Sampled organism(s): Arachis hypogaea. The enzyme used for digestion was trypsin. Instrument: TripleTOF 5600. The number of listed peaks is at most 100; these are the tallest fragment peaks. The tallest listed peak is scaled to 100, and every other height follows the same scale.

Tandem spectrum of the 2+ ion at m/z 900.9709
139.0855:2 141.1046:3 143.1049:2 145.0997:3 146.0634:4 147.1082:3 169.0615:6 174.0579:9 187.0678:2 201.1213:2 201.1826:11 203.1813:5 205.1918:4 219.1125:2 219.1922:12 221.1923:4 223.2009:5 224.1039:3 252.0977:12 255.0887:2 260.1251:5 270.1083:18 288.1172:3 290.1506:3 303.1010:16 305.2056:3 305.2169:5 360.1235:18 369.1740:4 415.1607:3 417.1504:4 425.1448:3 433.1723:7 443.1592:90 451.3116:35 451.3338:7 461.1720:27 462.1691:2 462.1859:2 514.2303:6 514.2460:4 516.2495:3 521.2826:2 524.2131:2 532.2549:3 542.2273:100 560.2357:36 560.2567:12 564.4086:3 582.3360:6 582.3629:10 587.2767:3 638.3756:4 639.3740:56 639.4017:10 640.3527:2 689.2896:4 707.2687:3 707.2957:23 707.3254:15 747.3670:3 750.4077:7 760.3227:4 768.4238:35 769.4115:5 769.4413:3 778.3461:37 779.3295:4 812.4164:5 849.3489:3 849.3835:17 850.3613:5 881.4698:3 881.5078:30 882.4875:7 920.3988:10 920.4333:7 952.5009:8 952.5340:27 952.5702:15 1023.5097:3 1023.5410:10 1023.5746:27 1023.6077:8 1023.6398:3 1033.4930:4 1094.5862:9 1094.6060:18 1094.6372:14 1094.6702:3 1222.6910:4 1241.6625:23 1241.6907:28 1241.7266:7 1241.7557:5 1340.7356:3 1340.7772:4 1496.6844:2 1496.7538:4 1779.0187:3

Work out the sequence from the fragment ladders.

Given a precursor m/z of 900.9709 and a charge of 2+, the neutral mass equals 1799.927 Da.

The y ladder begins at 19.018 (water plus a proton) and is read from the C-terminus:
y1 451.3116: +432.2938 = K(+304.21)
y2 582.3629: +131.0513 = M
y3 639.3740: +57.0111 = G
y4 768.4238: +129.0498 = E
y5 881.5078: +113.0840 = L/I
y6 952.5340: +71.0262 = A
y7 1023.5746: +71.0406 = A
y8 1094.6060: +71.0314 = A
y9 1241.6907: +147.0847 = F
Last y ion to MH+: 559.24 = an unread stretch

b-ion ladder, read starting at the N-terminus, from a single proton (1.007):
b1 174.0579: +173.0506 = M with the terminal +42.01
b2 303.1010: +129.0431 = E
b3 360.1235: +57.0225 = G
b4 461.1720: +101.0485 = T
b5 560.2357: +99.0637 = V
b6 707.2957: +147.0600 = F
b7 778.3461: +71.0504 = A
b8 849.3835: +71.0374 = A
b9 920.4333: +71.0498 = A

The matched peptide is [Acetyl]-MEGTVFAAALEGMK[iTRAQ8plex], calculated mass 1799.910 Da. The mass differences alone cannot distinguish L from I.

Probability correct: 99%
Interpreted peaks: 146.0634 is a1, 174.0579 is b1, 201.1213 is internal-TV, 219.1125 is internal-FA, 270.1083 is internal-EGT-H2O, 288.1172 is internal-EGT, 290.1506 is internal-FAA, 303.1010 is b2, 360.1235 is b3, 433.1723 is a4, 443.1592 is b4-H2O, 451.3116 is y1, 461.1720 is b4, 542.2273 is b5-H2O, 560.2357 is b5, 582.3629 is y2, 639.3740 is y3, 689.2896 is b6-H2O, 707.2957 is b6, 750.4077 is y4-H2O, 760.3227 is b7-H2O, 768.4238 is y4, 778.3461 is b7, 849.3835 is b8, 881.5078 is y5, 920.4333 is b9, 952.5340 is y6, 1023.5746 is y7, 1033.4930 is b10, 1094.6060 is y8, 1241.6907 is y9, 1340.7356 is y10